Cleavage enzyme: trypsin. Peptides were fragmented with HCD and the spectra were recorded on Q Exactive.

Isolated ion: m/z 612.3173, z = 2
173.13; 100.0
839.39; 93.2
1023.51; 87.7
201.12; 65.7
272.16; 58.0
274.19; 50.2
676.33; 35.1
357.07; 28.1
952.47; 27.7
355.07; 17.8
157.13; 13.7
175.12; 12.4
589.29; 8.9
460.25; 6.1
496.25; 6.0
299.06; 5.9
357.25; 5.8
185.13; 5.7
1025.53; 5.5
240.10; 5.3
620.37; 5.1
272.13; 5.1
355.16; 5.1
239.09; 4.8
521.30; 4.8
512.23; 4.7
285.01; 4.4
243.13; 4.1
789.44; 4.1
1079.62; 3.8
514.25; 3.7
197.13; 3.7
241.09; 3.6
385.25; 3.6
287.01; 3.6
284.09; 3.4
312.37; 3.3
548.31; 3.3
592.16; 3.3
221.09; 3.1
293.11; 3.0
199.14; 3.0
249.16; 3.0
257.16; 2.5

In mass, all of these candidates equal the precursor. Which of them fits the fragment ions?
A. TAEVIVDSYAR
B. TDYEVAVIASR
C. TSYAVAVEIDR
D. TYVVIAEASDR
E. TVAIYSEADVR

E: TVAIYSEADVR. The number of matched b and y ions is 2 for A, 1 for B, 1 for C, 1 for D and 12 for E.

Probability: 0.99
Matched peaks: 157.13 int. AI-28, 173.13 a2, 175.12 y1, 185.13 int. AI, 201.12 b2, 272.16 b3, 274.19 y2, 357.25 a4, 385.25 b4, 460.25 y4, 548.31 b5, 589.29 y5, 676.33 y6, 839.39 y7, 952.47 y8, 1023.51 y9